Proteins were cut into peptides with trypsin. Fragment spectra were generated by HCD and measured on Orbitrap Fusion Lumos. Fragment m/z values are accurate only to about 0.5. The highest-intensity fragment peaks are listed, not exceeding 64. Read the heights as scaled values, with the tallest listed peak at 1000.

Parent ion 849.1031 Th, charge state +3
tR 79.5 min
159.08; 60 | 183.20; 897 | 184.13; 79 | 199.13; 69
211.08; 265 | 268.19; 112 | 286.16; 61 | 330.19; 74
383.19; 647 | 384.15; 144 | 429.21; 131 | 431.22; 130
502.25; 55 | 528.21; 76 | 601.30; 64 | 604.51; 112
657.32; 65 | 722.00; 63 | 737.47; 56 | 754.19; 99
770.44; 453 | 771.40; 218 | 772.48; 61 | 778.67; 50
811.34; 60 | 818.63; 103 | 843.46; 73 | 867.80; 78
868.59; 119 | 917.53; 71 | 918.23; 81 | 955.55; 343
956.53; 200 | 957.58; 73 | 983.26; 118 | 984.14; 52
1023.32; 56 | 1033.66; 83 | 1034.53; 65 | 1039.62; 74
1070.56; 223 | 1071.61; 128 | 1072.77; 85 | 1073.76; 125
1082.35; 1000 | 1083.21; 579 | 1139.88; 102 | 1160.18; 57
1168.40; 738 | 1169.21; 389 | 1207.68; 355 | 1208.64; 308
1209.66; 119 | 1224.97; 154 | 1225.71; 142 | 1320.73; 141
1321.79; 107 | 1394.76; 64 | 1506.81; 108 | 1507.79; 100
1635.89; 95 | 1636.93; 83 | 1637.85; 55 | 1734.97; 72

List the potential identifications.
PIGDPTMVVEWLHDGKPLEAANR (prob. 99%)

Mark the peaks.
431.22,y4
770.44,y7
955.55,y9
1070.56,y10
1207.68,y11
1320.73,y12
1506.81,y13
754.19,y13++
1635.89,y14
818.63,y14++
1734.97,y15
917.53,y16++
983.26,y17++
1033.66,y18++
1082.35,y19++
722.00,y19+++
1139.88,y20++
1168.40,y21++
1224.97,y22++
211.08,b2
268.19,b3
383.19,b4
811.34,b8
1039.62,b10
1225.71,b11
183.20,a2
604.51,y11++ or b11-H2O++
843.46,prec-H2O+++
159.08,immonium W
384.15,b4 M+1
771.40,y7 M+1
956.53,y9 M+1
1071.61,y10 M+1
1208.64,y11 M+1
1321.79,y12 M+1
1507.79,y13 M+1
1636.93,y14 M+1